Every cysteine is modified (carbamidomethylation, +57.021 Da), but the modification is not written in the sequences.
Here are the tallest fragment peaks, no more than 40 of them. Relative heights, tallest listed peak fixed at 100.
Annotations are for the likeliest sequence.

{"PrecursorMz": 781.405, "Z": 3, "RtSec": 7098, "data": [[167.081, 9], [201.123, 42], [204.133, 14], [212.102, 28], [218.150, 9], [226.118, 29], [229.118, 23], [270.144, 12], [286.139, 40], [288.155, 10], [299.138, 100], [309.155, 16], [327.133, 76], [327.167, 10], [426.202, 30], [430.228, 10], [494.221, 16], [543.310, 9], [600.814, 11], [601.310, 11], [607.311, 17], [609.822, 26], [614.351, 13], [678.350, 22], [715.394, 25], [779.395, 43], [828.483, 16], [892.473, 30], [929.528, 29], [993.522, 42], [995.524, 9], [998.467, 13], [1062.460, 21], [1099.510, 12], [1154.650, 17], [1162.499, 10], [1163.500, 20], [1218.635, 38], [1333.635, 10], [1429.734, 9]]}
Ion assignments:
- 218.150: y2 +AK
- 494.221: y4 +M[+15.9949]E
- 607.311: y5 +L
- 678.350: y6 +A
- 779.395: y7 +T
- 892.473: y8 +L
- 993.522: y9 +T
- 1218.635: y11 +PQ
- 609.822: y11^2+
- 1429.734: y13 +PN
- 327.133: b2 +YY
- 426.202: b3 +V
- 201.123: y2-NH3
- 430.228: y4-CH4SO
- 543.310: y5-CH4SO
- 614.351: y6-CH4SO
- 715.394: y7-CH4SO
- 828.483: y8-CH4SO
- 929.528: y9-CH4SO
- 600.814: y11-H2O^2+
- 601.310: y11-NH3^2+
- 299.138: a2
- 212.102: PN internal
- 226.118: PQ internal
- 270.144: LSS-H2O internal
- 288.155: LSS internal
- 309.155: PNP internal
- 327.167: PQT internal
Candidate sequences:
- YYVLSSLSPNPQTLTALM[+15.9949]EAK (0.99)
Elemental formula: C105H168N24O34S; Calculated mass: 2341.1875 Da; Explained intensity: 79%; Cleavages seen: 11 of 20; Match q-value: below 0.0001; Protein's organism: Mytilus edulis; Order not shown by the fragments: L4-S8, P9-N10, P11-Q12, M18-E19, A20-K21

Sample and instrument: The sample material stems from Mytilus edulis. The sample: material: digestive gland mitochondria; extract: phosphoprotein enrichment; treatment: normoxic control. For digestion, trypsin was used. The instrument was Q Exactive.